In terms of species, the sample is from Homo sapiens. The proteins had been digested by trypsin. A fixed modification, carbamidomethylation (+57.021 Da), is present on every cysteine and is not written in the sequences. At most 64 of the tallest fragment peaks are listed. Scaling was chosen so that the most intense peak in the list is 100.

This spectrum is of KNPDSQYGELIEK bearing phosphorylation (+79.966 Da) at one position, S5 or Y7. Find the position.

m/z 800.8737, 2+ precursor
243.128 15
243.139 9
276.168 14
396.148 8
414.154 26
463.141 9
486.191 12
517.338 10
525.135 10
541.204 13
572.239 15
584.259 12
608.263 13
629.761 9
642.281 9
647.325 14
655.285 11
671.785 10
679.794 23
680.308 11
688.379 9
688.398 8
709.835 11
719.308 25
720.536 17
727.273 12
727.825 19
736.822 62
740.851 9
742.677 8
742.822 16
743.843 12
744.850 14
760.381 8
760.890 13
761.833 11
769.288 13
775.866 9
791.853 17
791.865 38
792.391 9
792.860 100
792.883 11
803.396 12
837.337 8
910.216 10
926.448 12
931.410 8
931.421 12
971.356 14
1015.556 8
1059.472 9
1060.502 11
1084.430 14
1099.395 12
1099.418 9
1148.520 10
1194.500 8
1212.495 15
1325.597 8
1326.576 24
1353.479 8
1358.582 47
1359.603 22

Result: site Y7, KNPDSQY(+79.97)GELIEK. Fits Y7, not S5: y7 at 931.421 and y8 at 1059.472.

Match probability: 90%
Ions assigned: b9-18^2 at 541.204, y11^2 at 679.794, y6 at 688.379, b12-17^2 at 719.308, b12^2 at 727.825, y12^2 at 736.822, parent-18^2 at 791.865, y7 at 931.421, y8 at 1059.472, b9 at 1099.418, b10-18 at 1194.500, b10 at 1212.495, b11 at 1325.597, y11 at 1358.582